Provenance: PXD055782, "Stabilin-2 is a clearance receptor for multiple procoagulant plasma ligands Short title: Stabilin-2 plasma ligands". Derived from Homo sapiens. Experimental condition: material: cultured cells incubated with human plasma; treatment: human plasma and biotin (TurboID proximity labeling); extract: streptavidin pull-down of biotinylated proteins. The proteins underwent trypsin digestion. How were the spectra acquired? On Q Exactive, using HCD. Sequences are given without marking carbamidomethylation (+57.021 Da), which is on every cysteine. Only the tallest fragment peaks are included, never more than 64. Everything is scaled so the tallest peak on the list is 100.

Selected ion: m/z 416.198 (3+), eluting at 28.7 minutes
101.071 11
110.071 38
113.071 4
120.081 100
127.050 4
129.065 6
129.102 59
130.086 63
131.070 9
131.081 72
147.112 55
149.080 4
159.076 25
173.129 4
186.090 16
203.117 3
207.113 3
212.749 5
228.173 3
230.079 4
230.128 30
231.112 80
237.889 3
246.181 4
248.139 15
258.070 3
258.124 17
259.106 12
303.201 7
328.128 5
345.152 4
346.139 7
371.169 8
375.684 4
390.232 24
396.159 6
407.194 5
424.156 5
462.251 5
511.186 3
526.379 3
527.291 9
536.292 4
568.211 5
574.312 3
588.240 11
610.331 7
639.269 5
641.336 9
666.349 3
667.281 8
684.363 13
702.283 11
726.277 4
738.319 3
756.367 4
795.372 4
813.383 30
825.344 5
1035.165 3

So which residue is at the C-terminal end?
That is lysine (K).

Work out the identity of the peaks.
  120.081 imm(F)
  131.081 internal SA-CO
  130.086 y1-NH3+
  129.102 y1-H2O+
  147.112 y1+
  110.071 imm(H)
  813.383 y8+
  159.076 internal SA
  390.232 y4+
  258.124 b2-H2O+
  248.139 a2+
  259.106 b2-NH3+
  588.240 b6-H2O+
  702.283 b7-H2O+
  101.071 a1+
  527.291 y5+
  641.336 y6+
  346.139 b3-NH3+
  303.201 y3+
  396.159 internal NHSG
  129.065 internal AG
  407.194 y8++
  424.156 internal GDNH
  795.372 y8-H2O+
  246.181 y2+
  345.152 b3-H2O+
  756.367 y7+

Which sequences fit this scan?
QFSAGDNHSGVK
Chance of being right: 99%

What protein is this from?
Sushi domain-containing protein 5 (SUSD5, O60279), residues 317 to 328.

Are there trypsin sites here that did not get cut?
None.

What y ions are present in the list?
y1, y2, y3, y4, y5, y6, y7 and y8.